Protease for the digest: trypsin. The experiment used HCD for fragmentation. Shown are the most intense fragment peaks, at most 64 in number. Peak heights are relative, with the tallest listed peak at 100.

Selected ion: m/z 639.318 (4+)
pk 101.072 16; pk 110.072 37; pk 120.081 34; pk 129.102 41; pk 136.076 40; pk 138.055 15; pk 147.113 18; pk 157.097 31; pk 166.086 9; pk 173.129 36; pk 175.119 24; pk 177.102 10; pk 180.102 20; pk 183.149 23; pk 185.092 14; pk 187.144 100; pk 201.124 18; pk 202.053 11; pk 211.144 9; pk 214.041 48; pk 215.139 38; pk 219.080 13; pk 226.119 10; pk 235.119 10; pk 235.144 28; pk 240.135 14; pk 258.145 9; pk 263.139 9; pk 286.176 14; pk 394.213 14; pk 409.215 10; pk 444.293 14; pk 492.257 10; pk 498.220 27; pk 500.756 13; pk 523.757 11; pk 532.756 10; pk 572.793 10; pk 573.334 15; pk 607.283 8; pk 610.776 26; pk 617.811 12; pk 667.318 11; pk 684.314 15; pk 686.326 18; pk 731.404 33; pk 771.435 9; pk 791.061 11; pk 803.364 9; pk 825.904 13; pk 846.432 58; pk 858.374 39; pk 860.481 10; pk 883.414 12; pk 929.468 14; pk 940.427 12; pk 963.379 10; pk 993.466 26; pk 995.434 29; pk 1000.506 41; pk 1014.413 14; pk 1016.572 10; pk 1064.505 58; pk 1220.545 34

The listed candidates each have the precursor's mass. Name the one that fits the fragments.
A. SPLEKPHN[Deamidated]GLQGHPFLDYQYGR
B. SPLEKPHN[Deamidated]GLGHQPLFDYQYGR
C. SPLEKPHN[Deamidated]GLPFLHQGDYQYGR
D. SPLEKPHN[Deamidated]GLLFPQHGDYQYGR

D - SPLEKPHN[Deamidated]GLLFPQHGDYQYGR.

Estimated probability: 0.95
Fragment assignments: 101.072 -> imm. Q, 110.072 -> imm. H, 120.081 -> imm. F, 136.076 -> imm. Y, 157.097 -> a2, 175.119 -> y1, 185.092 -> b2, 492.257 -> internal-EKPH, 498.220 -> y8 2+, 610.776 -> y10 2+, 667.318 -> y17 3+, 684.314 -> y11 2+, 686.326 -> y5, 825.904 -> y14 2+, 858.374 -> y7, 883.414 -> y15 2+, 995.434 -> y8, 1220.545 -> y10